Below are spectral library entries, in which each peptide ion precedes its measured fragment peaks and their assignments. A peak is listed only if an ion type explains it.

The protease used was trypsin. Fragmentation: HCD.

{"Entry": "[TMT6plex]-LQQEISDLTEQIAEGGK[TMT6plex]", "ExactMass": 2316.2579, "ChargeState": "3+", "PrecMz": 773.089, "mz": [1043.549, 376.273, 230.169, 490.315, 728.408, 690.393, 619.356, 841.492, 433.294, 1156.633, 229.117, 201.086, 928.521, 258.107, 197.127, 471.309, 599.367, 240.097, 803.481, 201.122, 231.096, 343.252, 215.138, 183.111, 629.344, 213.086], "rel_int": [100, 94, 86, 74, 73, 71, 46, 40, 24, 24, 22, 21, 19, 19, 19, 18, 18, 18, 17, 17, 16, 15, 13, 13, 11, 10], "label": ["b7+", "y1+", "intact tag", "y3+", "b4+", "y5+", "y4+", "b5+", "y2+", "b8+", "internal DL", "internal AE", "b6+", "internal QE", "internal LT-H2O", "b2+", "b3+", "internal QE-H2O", "y6+", "internal IS", "internal TE", "b1+", "internal LT", "internal IS-H2O", "y10-NH3++", "internal TE-H2O"]}
Posterior probability: 0.99